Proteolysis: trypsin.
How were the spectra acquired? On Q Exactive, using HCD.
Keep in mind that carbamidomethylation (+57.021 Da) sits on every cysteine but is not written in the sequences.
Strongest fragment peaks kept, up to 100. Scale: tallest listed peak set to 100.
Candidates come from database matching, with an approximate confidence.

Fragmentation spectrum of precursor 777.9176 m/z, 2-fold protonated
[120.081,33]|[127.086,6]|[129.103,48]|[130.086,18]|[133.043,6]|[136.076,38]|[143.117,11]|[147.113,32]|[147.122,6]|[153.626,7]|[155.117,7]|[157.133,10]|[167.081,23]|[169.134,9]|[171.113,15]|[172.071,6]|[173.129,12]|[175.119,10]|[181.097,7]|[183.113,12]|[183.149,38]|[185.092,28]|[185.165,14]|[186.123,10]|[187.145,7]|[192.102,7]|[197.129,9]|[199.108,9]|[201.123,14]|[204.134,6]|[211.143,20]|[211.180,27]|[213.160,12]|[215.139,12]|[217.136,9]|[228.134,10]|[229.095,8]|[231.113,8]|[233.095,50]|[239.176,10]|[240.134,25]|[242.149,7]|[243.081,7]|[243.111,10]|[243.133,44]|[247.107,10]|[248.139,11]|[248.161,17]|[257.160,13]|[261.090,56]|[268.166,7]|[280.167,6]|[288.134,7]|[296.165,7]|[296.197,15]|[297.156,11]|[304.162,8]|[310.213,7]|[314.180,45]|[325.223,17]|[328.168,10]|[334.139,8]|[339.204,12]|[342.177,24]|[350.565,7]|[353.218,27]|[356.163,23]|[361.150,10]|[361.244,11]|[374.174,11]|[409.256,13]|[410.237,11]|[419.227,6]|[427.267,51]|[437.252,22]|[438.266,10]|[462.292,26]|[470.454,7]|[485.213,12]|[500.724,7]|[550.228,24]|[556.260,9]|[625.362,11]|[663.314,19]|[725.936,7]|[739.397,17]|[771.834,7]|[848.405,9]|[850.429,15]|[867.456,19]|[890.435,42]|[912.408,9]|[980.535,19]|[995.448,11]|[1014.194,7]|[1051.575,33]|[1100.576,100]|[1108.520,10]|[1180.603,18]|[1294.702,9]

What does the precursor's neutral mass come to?
Applying (m/z − 1.00728) × 2 yields 1553.821 Da.

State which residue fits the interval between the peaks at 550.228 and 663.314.
The residue matching the gap of 113.086 is leucine or isoleucine (L/I), residue mass 113.084.

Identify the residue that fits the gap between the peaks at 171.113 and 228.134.
Gap of 57.021 observed, consistent with residue mass 57.021 for glycine (G).

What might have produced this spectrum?
- GLGGGLPIGAVLCNEK, 99%

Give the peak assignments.
y10 = 1100.576, y1-H2O = 129.103, a5 = 314.180, y8 = 890.435, y1 = 147.113, y4 = 550.228, b5 = 342.177, b6-H2O = 437.252, y5 = 663.314, y1-NH3 = 130.086, b2 = 171.113, a2 = 143.117, b3 = 228.134, imm(C(cam)) = 133.043